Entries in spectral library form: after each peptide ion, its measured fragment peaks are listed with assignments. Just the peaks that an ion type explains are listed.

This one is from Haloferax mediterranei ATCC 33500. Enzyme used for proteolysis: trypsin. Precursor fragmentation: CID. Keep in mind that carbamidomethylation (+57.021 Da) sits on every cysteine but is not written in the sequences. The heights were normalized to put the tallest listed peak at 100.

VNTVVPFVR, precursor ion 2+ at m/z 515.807
72.081 100 imm(V)
74.058 21 imm(T)
175.117 39 y1
214.116 99 b2
297.151 21 b3-18
397.206 33 b4-17
404.228 16 y3-17
457.263 18 y8-18^2
501.281 17 y4-17
506.803 76 prec-18^2
507.287 15 prec-17^2
513.298 16 b5
518.307 100 y4
617.371 84 y5
716.447 34 y6
817.496 43 y7
931.532 15 y8
Conf.: 99%

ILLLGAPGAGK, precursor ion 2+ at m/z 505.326
86.096 92 imm(L/I)
199.180 100 a2
227.174 94 b2
332.187 12 y4
340.258 74 b3
392.240 12 y9^2
429.242 30 y5
448.774 7 y10^2
500.280 6 y6
557.301 76 y7
670.389 59 y8
783.472 45 y9
Conf.: 99%

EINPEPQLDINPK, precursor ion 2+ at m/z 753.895
70.064 16 imm(P)
86.095 26 imm(L/I)
87.054 35 imm(N)
102.055 31 a1
212.102 21 int(NP)
215.139 31 a2
225.123 19 b2-18
226.155 15 y2-18
227.102 26 int(PE)
243.133 35 b2
244.165 23 y2
339.163 50 b3-18
357.175 61 b3
358.203 51 y3
462.759 44 y8^2
565.266 32 b5-18
566.239 21 b5-17
566.802 14 y10-18^2
575.811 100 y10^2
583.271 25 b5
586.317 20 y5
632.834 73 y11^2
744.885 18 prec-18^2
924.514 65 y8
1150.611 63 y10
Conf.: 99%